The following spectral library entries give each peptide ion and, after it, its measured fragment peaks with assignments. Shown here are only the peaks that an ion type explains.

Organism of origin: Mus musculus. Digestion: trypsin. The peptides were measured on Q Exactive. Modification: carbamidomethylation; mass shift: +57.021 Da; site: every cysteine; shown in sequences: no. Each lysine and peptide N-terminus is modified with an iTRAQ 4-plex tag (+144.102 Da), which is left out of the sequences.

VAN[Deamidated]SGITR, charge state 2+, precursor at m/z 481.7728
```text
533.304 ... 100 "y(5)"
175.119 ... 68 "y(1)"
145.108 ... 56 "cleaved tag"
719.369 ... 40 "y(7)"
648.332 ... 33 "y(6)"
430.243 ... 23 "b(3)"
259.140 ... 16 "y(2)-17"
158.093 ... 15 "y(1)-17"
244.178 ... 15 "b(1)"
574.296 ... 14 "b(5)"
216.182 ... 14 "a(1)"
631.305 ... 6 "y(6)-17"
687.383 ... 5 "b(6)"
446.272 ... 5 "y(4)"
517.275 ... 5 "b(4)"
515.292 ... 5 "y(5)-18"
315.216 ... 5 "b(2)"
112.087 ... 4 "immonium R-17"
516.276 ... 4 "y(5)-17"
```
Probability: 99%